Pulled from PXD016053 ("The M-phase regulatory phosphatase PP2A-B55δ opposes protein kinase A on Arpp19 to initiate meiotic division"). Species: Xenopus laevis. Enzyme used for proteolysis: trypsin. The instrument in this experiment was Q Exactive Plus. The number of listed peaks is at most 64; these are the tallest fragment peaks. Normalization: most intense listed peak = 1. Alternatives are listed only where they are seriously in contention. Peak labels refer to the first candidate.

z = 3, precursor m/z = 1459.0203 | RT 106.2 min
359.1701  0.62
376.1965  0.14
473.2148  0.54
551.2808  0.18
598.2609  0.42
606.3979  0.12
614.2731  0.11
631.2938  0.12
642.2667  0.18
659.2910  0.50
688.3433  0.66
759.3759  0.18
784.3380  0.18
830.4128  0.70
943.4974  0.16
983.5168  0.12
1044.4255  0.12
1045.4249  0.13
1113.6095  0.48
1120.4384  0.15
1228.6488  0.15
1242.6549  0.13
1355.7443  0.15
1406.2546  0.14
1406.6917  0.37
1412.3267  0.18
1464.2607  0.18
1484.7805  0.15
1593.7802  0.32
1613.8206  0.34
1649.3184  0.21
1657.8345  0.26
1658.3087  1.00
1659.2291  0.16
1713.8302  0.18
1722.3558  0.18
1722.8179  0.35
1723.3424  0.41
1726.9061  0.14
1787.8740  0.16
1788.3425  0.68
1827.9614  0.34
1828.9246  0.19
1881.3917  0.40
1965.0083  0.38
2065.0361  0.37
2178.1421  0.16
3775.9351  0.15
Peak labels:
internal PFN 359.1701
internal PFNN 473.2148
y4 551.2808
b6-NH3 598.2609
internal PFNNW 659.2910
y5 688.3433
y6 759.3759
b7-NH3 784.3380
y7 830.4128
y8 943.4974
b9-NH3 1044.4255
b9-NH3 isotope 1045.4249
y10 1113.6095
y11 1242.6549
y12 1355.7443
y13 1484.7805
y27++ 1593.7802
y14 1613.8206
y29-NH3++ 1649.3184
y29++ 1657.8345
y30-NH3++ 1713.8302
y30++ 1722.3558
y15 1726.9061
y31++ 1787.8740
y16 1827.9614
y17 1965.0083
Suggested sequence: AAPFNNWMEGAMEDLQDMFIVHTIEEIEGLIAAHEQFK
Probability: 0.90
Competing matches: n/a
Backbone bonds with an ion: 17 of 37
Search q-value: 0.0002
Order not fixed by the main ion series: A1-W7, G10-A11, M12-V21, G29-L30, E35-K38